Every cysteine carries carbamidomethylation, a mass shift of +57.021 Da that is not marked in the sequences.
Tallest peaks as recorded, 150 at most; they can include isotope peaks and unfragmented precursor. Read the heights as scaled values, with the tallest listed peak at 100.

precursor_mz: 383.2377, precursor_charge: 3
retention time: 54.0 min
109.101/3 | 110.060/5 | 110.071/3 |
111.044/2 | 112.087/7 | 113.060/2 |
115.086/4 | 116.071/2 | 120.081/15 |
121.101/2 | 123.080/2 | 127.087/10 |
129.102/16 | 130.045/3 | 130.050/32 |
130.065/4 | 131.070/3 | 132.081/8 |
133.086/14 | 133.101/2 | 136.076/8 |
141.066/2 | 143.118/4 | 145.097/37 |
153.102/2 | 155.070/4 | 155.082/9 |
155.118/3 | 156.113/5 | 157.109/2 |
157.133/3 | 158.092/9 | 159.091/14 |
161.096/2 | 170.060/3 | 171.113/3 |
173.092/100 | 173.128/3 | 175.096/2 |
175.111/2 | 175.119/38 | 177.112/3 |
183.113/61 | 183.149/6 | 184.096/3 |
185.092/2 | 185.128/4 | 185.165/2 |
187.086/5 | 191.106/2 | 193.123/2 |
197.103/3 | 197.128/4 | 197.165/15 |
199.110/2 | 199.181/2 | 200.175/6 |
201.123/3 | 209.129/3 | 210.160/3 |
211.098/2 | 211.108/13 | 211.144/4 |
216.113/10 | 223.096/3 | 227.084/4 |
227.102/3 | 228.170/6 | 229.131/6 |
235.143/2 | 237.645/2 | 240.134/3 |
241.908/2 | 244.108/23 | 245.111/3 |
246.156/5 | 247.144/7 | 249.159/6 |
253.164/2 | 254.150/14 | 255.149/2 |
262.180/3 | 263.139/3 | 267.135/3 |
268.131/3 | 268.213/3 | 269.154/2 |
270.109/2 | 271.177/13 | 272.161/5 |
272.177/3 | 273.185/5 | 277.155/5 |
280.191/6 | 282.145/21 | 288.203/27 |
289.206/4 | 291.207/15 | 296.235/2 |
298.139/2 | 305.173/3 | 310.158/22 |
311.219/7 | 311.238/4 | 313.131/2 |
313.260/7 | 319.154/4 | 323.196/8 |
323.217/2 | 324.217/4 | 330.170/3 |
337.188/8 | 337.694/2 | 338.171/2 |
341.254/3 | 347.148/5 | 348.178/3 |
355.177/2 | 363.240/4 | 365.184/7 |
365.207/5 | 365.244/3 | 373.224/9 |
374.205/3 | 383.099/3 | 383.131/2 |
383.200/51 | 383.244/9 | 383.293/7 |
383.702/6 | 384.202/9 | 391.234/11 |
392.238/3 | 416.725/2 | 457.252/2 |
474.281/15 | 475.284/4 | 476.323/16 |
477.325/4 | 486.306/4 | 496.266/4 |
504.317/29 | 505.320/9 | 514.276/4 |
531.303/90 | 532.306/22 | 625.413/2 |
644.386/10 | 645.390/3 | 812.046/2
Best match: KVYLLGWLR (99%)
Calculated monoisotopic mass: 1146.6913 Da
Explained intensity: 32%
Bond coverage: 7 of 8
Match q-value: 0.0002
Protein match: Retinoblastoma family protein (Rbf, Q24472)
Residues: 588-596
Protein's organism: Drosophila melanogaster
Observed mass: 1146.691 Da
Stretches of unproven order: K1-V2
Peak labels: 175.119 -> y1+, 288.203 -> y2+, 474.281 -> y3+, 237.645 -> y3++, 531.303 -> y4+, 644.386 -> y5+, 253.164 -> y6+++, 228.170 -> b2+, 391.234 -> b3+, 504.317 -> b4+, 157.109 -> y1-H2O+, 158.092 -> y1-NH3+, 271.177 -> y2-NH3+, 457.252 -> y3-NH3+, 229.131 -> y3-NH3++, 514.276 -> y4-NH3+, 210.160 -> b2-H2O+, 211.144 -> b2-NH3+, 373.224 -> b3-H2O+, 374.205 -> b3-NH3+, 486.306 -> b4-H2O+, 200.175 -> a2+, 363.240 -> a3+, 476.323 -> a4+, 112.087 -> R-NH3 immonium, 136.076 -> Y immonium, 159.091 -> W immonium, 272.177 -> y2-NH3+ 13C, 289.206 -> y2+ 13C, 392.238 -> b3+ 13C, 475.284 -> y3+ 13C, 477.325 -> a4+ 13C, 505.320 -> b4+ 13C, 532.306 -> y4+ 13C, 645.390 -> y5+ 13C

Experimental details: The sample material stems from Drosophila melanogaster. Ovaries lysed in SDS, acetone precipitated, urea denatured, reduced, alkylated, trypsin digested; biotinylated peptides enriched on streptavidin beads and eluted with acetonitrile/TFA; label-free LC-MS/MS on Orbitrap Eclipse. Experimental condition: material: ovary; genotype: transgenic Zucchini-TurboID; treatment: bait: Zucchini-TurboID; extract: streptavidin-enriched biotinylated peptides. The peptides come from proteins digested with trypsin. The instrument in this experiment was Orbitrap Eclipse; ions were fragmented by HCD.